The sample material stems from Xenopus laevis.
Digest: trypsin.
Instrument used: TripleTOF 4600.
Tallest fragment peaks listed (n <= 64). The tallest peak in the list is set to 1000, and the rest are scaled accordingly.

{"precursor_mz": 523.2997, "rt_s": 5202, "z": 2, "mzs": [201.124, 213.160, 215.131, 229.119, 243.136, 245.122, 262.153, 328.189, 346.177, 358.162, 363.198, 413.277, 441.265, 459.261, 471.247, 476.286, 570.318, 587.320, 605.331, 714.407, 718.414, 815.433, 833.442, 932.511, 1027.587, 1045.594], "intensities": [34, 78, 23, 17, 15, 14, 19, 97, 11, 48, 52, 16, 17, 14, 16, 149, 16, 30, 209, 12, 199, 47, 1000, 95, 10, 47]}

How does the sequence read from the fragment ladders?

In neutral form, the 2+ precursor at m/z 523.2997 has a mass of 1044.585 Da.

y series, C-terminal residue first, counted from water plus a proton (19.018):
y2 262.153: +243.135 = maybe D + K, or R + S; order not shown
y3 363.198: +101.045 = T
y4 476.286: +113.088 = L/I
y5 605.331: +129.045 = E
y6 718.414: +113.083 = L/I
y7 833.442: +115.028 = D
y8 932.511: +99.069 = V
Final y -> MH+: 113.08 = L/I

For the b series, read from the N-terminus and start from a proton (1.007):
b2 213.160: +212.153 = maybe L/I + V; order not shown
b3 328.189: +115.029 = D
b5 570.318: +242.129 = maybe E + L/I, or K + N; order not shown

What the steps support is LVDLELT(243.135 Da); they leave the rest open. Leu and Ile weigh the same, so both are written L.

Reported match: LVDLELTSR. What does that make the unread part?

The gap of 243.135 is SR, calculated 243.133.
The whole peptide comes to 1044.582 Da, against 1044.585 measured.

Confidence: confident, 99%
Ion assignments:
- int. DL-CO, 201.124
- b2, 213.160
- int. DL, 229.119
- int. LE, 243.136
- y2, 262.153
- b3, 328.189
- y3-NH3, 346.177
- int. DLE, 358.162
- y3, 363.198
- y4-NH3, 459.261
- int. DLEL, 471.247
- y4, 476.286
- b5, 570.318
- y5-H2O, 587.320
- y5, 605.331
- y6, 718.414
- y7-H2O, 815.433
- y7, 833.442
- y8, 932.511
- precursor, 1045.594